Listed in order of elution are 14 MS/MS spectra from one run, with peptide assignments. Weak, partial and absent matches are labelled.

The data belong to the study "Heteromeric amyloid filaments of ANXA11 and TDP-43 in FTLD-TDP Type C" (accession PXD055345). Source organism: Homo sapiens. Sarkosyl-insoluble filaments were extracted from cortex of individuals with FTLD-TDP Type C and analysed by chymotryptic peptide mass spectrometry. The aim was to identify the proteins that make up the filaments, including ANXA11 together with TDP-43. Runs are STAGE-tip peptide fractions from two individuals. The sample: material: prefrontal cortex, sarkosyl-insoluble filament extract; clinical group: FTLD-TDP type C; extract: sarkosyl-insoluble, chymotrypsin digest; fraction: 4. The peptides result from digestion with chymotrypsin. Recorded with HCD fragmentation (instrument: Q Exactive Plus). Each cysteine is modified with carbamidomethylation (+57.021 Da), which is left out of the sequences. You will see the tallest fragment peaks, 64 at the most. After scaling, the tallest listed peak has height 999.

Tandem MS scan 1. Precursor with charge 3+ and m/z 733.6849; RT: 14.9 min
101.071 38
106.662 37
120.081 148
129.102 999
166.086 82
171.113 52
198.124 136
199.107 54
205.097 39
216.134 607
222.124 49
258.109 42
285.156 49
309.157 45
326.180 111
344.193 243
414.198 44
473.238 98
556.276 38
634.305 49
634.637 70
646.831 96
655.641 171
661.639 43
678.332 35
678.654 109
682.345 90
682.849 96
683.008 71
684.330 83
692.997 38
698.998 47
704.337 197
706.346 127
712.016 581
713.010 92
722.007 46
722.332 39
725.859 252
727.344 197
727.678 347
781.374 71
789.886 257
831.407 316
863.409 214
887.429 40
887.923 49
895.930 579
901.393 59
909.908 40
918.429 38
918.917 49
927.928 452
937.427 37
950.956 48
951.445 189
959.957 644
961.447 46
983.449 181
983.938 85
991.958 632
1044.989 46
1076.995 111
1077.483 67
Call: no confident match
Measured neutral mass: 2198.033 Da

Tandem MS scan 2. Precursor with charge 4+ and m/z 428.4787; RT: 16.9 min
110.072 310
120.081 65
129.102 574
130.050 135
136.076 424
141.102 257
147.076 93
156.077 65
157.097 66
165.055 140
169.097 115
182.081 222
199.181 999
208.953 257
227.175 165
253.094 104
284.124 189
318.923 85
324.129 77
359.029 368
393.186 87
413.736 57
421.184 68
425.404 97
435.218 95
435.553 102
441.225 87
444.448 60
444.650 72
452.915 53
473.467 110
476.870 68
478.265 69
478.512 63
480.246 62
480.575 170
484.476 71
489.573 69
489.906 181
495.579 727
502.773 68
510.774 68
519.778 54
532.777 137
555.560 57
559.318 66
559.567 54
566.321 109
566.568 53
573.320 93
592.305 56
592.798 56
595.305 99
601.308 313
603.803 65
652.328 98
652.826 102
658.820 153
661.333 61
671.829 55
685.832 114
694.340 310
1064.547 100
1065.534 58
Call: LIPADHPSRKKGDNY - 90%
Molecular formula: C75H119N23O23
Precursor error: +0.5 ppm
Measured neutral mass: 1709.886 Da
Matched peaks: Imm-H = 110.07; Imm-Y = 136.08; internal PA-CO = 141.10; internal PA = 169.10; y1 = 182.08; a2 = 199.18; b2 = 227.18; internal DH = 253.09; internal PAD = 284.12; internal ADH = 324.13; internal PADH = 421.18; y13³⁺ = 495.58; y9²⁺ = 532.78; y10-H2O²⁺ = 592.31; y10-NH3²⁺ = 592.80; y10²⁺ = 601.31; y11²⁺ = 658.82; y12-NH3²⁺ = 685.83; y12²⁺ = 694.34; y9 = 1064.55

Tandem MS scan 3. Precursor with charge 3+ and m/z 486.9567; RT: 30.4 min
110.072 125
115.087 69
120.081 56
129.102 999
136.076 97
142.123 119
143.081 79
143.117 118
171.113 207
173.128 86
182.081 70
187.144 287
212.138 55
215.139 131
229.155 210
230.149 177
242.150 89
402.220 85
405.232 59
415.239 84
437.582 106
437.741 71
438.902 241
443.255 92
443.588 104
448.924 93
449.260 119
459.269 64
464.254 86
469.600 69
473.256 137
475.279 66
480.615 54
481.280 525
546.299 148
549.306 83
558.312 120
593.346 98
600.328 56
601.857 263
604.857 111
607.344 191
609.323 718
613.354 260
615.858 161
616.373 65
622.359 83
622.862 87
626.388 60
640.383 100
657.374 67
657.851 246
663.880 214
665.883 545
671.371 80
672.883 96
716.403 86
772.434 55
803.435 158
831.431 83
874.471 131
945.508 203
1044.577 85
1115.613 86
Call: AFKLDEVAAVAVLL - 85%
Molecular formula: C69H115N15O19
Precursor error: -0.8 ppm
Measured neutral mass: 1457.848 Da
Matched peaks: Imm-F = 120.08; b7²⁺ = 402.22; b8²⁺ = 437.74; b9-H2O²⁺ = 464.25; b9²⁺ = 473.26; parent-NH3³⁺ = 481.28; b11-H2O²⁺ = 549.31; b11²⁺ = 558.31; b7 = 803.44; b8 = 874.47; b9 = 945.51; b10 = 1044.58; b11 = 1115.61

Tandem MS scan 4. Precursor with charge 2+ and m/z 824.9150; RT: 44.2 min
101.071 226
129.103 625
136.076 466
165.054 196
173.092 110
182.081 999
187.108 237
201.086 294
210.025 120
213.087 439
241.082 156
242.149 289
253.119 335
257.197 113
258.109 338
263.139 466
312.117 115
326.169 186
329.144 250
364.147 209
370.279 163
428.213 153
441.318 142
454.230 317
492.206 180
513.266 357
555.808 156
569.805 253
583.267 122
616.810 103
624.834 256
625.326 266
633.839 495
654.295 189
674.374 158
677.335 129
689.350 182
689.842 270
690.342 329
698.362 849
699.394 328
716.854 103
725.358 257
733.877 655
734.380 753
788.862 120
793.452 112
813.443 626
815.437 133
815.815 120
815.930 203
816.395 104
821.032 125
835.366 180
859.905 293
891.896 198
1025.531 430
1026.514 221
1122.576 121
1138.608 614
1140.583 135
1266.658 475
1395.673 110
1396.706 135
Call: unknown
Measured neutral mass: 1647.815 Da

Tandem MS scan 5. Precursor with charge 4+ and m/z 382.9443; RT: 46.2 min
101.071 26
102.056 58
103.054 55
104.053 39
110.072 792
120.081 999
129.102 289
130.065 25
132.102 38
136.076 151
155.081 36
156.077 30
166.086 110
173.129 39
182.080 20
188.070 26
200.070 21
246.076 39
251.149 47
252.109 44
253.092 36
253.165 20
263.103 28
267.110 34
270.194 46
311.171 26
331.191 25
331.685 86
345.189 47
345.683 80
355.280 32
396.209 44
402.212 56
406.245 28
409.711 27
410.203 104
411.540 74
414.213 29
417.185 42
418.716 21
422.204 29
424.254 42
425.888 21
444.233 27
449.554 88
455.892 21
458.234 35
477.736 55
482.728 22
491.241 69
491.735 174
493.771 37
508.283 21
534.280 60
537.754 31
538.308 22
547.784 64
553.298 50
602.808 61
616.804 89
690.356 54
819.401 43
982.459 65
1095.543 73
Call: no reliable match
Measured neutral mass: 1527.748 Da

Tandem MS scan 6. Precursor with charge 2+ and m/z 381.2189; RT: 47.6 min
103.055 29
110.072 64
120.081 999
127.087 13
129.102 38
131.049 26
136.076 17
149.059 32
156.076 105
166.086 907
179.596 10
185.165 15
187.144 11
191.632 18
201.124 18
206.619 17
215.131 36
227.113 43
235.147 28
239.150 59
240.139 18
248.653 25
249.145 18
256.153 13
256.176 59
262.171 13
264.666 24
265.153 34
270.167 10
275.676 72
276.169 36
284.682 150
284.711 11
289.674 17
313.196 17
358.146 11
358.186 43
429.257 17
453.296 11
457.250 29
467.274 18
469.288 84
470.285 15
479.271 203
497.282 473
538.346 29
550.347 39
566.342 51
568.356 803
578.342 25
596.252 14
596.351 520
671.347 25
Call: VRGPSVF - 55%
Measured neutral mass: 760.423 Da
Matched peaks: Imm-F = 120.08; y1 = 166.09; b2-NH3 = 239.15; b5-H2O²⁺ = 240.14; b5²⁺ = 249.15; b2 = 256.18; y2 = 265.15; b6-H2O²⁺ = 289.67; b3 = 313.20; a5 = 469.29; b5-H2O = 479.27; b5 = 497.28; a6 = 568.36; b6-H2O = 578.34; b6 = 596.35

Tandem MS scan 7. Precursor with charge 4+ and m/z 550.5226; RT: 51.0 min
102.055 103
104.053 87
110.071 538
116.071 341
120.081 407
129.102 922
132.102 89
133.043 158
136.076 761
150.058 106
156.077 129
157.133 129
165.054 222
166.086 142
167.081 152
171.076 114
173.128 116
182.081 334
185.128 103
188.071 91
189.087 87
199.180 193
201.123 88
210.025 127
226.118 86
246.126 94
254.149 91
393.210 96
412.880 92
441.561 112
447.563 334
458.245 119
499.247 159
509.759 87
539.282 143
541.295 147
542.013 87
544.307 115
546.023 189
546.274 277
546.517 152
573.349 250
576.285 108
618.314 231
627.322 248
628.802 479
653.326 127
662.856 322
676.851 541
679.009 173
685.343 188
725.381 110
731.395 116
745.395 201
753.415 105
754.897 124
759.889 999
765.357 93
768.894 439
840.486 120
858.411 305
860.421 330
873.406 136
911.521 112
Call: NKKNANCLATSHDGDVRIW - 90%
Molecular formula: C92H147N31O30S
Precursor error: -1.7 ppm
Measured neutral mass: 2198.061 Da
Matched peaks: Imm-H = 110.07; Imm-C(cam) = 133.04; b2-NH3 = 226.12; y8²⁺ = 499.25; parent-H2O⁴⁺ = 546.02; parent-H2O⁴⁺ 13C = 546.27; y4 = 573.35; y11²⁺ = 628.80; y12²⁺ = 685.34; y6 = 745.40; y13²⁺ = 765.36; y7 = 860.42

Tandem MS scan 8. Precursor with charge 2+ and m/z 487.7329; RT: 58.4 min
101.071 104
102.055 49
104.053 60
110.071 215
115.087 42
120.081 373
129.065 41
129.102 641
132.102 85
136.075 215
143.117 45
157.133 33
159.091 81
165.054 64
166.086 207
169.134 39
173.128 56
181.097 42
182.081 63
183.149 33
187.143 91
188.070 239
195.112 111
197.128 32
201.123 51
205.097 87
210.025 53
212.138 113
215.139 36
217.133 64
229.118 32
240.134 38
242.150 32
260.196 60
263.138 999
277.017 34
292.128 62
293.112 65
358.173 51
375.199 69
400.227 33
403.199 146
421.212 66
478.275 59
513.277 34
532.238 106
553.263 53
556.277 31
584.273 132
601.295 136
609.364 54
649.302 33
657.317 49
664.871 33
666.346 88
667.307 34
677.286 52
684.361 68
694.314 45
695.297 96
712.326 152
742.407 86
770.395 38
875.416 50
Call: KYEYQPF - 80%
Measured neutral mass: 973.451 Da
Matched peaks: Imm-Q = 101.07; Imm-E = 102.06; Imm-F = 120.08; Imm-Y = 136.08; y1 = 166.09; y2 = 263.14; b3-H2O = 403.20; b3 = 421.21; a4 = 556.28; b4 = 584.27; b5-H2O = 694.31; b5-NH3 = 695.30; b5 = 712.33

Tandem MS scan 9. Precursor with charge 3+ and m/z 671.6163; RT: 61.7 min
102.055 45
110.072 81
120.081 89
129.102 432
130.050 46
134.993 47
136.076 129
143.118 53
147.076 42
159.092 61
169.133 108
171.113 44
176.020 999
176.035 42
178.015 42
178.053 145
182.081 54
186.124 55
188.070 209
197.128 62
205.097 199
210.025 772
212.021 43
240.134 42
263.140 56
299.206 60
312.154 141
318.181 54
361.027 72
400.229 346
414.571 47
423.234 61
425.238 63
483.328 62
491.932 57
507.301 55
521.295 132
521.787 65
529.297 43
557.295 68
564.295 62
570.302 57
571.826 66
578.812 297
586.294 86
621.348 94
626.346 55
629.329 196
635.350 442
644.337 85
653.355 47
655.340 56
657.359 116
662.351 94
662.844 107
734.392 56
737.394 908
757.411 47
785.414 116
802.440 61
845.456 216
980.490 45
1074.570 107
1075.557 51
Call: no confident match
Measured neutral mass: 2011.827 Da

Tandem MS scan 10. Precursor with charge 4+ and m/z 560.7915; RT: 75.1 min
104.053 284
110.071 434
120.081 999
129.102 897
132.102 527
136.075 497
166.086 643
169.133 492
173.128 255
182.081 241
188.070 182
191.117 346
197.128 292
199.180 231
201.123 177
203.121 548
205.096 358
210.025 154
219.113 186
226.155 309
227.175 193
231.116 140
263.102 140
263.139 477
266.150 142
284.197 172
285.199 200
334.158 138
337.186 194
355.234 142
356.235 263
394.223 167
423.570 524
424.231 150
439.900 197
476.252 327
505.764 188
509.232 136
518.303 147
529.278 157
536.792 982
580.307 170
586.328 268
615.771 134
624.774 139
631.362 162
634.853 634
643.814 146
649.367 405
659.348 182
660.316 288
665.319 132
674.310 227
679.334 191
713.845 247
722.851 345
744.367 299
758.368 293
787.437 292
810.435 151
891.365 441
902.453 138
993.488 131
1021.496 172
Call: HGYSKSEDLSSGVPKPPAASIL - 90%
Molecular formula: C99H158N26O33
Precursor error: -5.2 ppm
Measured neutral mass: 2239.137 Da
Matched peaks: Imm-H = 110.07; y1 = 132.10; Imm-Y = 136.08; y2-H2O = 227.18; b9²⁺ = 509.23; b12-H2O²⁺ = 615.77; b12²⁺ = 624.77; b6 = 660.32; b13-H2O²⁺ = 665.32; b13²⁺ = 674.31; b14-H2O²⁺ = 713.85; b14²⁺ = 722.85

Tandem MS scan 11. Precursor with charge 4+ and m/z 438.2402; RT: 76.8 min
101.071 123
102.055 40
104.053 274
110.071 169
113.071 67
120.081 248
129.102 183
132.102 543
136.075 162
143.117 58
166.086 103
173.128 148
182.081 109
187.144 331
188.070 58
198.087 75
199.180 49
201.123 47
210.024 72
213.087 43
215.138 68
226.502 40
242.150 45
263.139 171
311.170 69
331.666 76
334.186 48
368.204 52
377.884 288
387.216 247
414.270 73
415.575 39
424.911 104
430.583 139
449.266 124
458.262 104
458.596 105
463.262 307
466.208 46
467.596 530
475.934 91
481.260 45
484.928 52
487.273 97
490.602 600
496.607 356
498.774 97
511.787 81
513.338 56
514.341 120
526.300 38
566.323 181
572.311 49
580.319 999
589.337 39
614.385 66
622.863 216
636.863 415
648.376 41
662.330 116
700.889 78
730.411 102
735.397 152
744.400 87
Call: REQLLREPHLQSML - 95%
Molecular formula: C75H128N24O22S
Precursor error: -2.2 ppm
Measured neutral mass: 1748.932 Da
Matched peaks: Imm-Q = 101.07; Imm-E = 102.06; Imm-M = 104.05; Imm-H = 110.07; y1 = 132.10; internal QL = 242.15; y2 = 263.14; b9³⁺ = 387.22; b10³⁺ = 424.91; b7²⁺ = 463.26; b11³⁺ = 467.60; b12³⁺ = 496.61; b8²⁺ = 511.79; b9²⁺ = 580.32; b10²⁺ = 636.86; b11²⁺ = 700.89; b12-H2O²⁺ = 735.40; b12²⁺ = 744.40

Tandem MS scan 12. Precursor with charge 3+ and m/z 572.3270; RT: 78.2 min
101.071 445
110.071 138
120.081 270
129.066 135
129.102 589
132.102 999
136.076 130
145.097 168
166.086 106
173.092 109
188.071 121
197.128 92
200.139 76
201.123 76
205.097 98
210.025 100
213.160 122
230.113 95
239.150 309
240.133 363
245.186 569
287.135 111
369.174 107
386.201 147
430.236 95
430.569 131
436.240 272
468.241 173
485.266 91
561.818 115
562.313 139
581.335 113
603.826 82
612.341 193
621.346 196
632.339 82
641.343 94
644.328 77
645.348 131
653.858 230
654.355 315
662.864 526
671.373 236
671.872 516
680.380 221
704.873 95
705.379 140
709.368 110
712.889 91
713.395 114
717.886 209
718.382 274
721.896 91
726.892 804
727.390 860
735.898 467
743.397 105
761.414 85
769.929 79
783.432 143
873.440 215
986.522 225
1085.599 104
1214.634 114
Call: QKEVIGSRLETTQLL - 90%
Molecular formula: C74H131N21O25
Precursor error: -1.9 ppm
Measured neutral mass: 1713.959 Da
Matched peaks: a1 = 101.07; b2-H2O²⁺ = 120.08; y1 = 132.10; internal VI = 213.16; internal TQ = 230.11; b2-H2O = 239.15; b2-NH3 = 240.13; y2 = 245.19; b3-NH3 = 369.17; b3 = 386.20; b4-NH3 = 468.24; b10-H2O²⁺ = 561.82; b10-NH3²⁺ = 562.31; b11-H2O²⁺ = 612.34; b11²⁺ = 621.35; b12-H2O²⁺ = 662.86; b12²⁺ = 671.87; b13-H2O²⁺ = 726.89; b13-NH3²⁺ = 727.39; b13²⁺ = 735.90; b14-H2O²⁺ = 783.43

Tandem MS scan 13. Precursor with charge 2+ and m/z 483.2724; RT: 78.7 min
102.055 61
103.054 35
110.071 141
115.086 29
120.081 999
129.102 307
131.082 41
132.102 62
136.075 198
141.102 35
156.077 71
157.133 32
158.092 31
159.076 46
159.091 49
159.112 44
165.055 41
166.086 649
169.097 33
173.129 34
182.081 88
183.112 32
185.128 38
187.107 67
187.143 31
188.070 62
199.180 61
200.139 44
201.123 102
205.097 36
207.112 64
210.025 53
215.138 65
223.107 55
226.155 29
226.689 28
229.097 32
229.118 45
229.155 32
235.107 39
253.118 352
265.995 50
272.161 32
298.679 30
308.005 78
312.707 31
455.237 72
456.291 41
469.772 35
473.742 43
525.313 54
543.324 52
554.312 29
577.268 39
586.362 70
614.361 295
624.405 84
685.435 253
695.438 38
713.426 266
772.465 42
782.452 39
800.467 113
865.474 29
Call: RSLVSAVSF - 95%
Molecular formula: C43H72N12O13
Precursor error: -4.1 ppm
Measured neutral mass: 964.530 Da
Matched peaks: Imm-F = 120.08; internal SA-CO = 131.08; internal SA = 159.08; internal VS-CO = 159.11; y1 = 166.09; internal VS-H2O = 169.10; internal SL-CO = 173.13; internal SL-H2O = 183.11; internal VS = 187.11; internal SL = 201.12; y2-H2O = 235.11; y2 = 253.12; b6-H2O²⁺ = 298.68; b4 = 456.29; b5-H2O = 525.31; b5 = 543.32; a6 = 586.36; b6 = 614.36; a7 = 685.44; b7 = 713.43; a8 = 772.47; b8-H2O = 782.45; b8 = 800.47

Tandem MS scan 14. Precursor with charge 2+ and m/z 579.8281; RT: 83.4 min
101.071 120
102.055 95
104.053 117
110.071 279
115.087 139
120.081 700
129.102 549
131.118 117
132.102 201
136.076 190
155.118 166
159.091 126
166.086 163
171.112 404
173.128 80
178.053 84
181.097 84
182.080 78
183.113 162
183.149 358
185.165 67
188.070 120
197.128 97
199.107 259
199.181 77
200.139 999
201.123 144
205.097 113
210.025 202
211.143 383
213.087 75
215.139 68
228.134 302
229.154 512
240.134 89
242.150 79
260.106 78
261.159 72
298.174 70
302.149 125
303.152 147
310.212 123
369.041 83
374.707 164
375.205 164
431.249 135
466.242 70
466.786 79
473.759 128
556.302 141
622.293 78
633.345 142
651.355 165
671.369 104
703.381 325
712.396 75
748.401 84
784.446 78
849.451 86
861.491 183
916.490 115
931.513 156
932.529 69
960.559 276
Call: NIFLEKNAPL - 75%
Measured neutral mass: 1157.642 Da
Matched peaks: Imm-E = 102.06; Imm-F = 120.08; y1 = 132.10; a2 = 200.14; y2-H2O = 211.14; b2 = 228.13; y2 = 229.15; b3 = 375.21; y6 = 671.37; y7 = 784.45; y8 = 931.51